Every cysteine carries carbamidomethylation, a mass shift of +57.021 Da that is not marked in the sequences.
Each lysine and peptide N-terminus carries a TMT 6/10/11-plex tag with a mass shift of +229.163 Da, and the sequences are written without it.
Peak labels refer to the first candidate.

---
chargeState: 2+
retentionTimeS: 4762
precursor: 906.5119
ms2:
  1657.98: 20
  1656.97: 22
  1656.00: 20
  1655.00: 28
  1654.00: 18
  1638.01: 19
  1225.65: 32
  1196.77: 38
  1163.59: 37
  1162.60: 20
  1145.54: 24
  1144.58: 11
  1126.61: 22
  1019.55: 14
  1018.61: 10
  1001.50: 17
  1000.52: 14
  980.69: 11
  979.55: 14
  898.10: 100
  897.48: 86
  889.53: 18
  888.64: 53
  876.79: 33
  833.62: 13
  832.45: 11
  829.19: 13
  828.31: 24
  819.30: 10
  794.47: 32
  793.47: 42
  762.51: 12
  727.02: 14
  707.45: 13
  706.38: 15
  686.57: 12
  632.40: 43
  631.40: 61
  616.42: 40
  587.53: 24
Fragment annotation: 616.42 y6; 832.45 y8; 979.55 y9; 1126.61 y10; 1225.65 y11; 587.53 b1; 686.57 b2; 833.62 b3; 980.69 b4; 1196.77 b6; 727.02 b9^2+; 762.51 b10^2+; 1638.01 b11; 897.48 prec-H2O^2+
Interpretation: KVFFSEGAQANR
Chance of being right: 99%
Other contenders: none in contention
Mods: only the fixed ones
Molecular formula: C76[13C]8H132N20[15N]2O22
Calculated monoisotopic mass: 1811.0096 Da
Intensity explained: 33%
Source protein: Methylcrotonoyl-CoA carboxylase subunit alpha, mitochondrial (Mccc1, Q99MR8)
Measured neutral mass: 1811.009 Da

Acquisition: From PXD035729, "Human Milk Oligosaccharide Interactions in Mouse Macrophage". The biological material was derived from Mus musculus. Enzyme used for proteolysis: trypsin. Fragmentation was done with CID. Low-resolution MS/MS; allow 0.5 m/z on fragment masses.